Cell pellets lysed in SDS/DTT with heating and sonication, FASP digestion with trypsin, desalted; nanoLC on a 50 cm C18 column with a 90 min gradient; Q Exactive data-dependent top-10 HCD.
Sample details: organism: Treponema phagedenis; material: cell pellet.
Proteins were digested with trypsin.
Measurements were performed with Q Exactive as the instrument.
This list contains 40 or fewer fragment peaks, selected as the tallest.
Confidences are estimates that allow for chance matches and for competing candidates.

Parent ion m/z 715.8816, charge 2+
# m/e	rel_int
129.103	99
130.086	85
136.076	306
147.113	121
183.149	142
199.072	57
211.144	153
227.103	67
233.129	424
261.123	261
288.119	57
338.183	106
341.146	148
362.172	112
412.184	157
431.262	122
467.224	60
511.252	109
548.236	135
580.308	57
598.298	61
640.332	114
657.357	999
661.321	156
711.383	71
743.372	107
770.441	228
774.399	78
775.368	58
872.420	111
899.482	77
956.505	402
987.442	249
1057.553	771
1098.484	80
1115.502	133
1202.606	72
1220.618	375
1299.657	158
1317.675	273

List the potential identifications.
IPYTGEIPENAVK, firm, 99%

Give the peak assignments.
129.10 y1-H2O, 130.09 y1-NH3, 136.08 imm(Y), 147.11 y1, 183.15 a2, 211.14 b2, 227.10 internal-PE, 233.13 internal-PY-CO, 261.12 internal-PY, 288.12 internal-TGE, 341.15 internal-PEN, 362.17 internal-PYT, 412.18 internal-PENA, 431.26 y4, 511.25 internal-PENAV, 548.24 internal-PYTGE, 640.33 y6-NH3, 657.36 y6, 661.32 b6, 770.44 y7, 774.40 b7, 899.48 y8, 956.51 y9, 1057.55 y10, 1202.61 y11-H2O, 1220.62 y11, 1299.66 y12-H2O, 1317.68 y12
Likely interfering peptide: ESVQDEYIEYR (2+), giving 338.18 y2, 467.22 y3, 580.31 y4, 743.37 y5, 872.42 y6, 987.44 y7, 1115.50 y8